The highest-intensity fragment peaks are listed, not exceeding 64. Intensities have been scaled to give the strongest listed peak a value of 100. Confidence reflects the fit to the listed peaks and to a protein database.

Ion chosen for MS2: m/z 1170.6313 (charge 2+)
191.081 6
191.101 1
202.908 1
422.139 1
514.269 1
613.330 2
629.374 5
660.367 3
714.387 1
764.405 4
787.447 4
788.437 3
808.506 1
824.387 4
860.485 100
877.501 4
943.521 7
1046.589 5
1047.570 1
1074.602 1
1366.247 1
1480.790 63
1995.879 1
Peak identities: 613.330 b12-NH3++, 860.485 y8, 1480.790 b14
Top hit: AGSDLLALAHHRTHGLDLSVTR - 60% or another sequence or form - 40%

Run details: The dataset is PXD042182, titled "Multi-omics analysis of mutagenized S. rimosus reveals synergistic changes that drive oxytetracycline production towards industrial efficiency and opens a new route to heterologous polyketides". Species: Streptomyces rimosus subsp. rimosus. Experimental condition: material: cells. Proteins were proteolysed with trypsin. Mass spectrometer used: Q Exactive HF. The peak lists were processed by MaxQuant, which moves fragments of known charge to their 1+ m/z.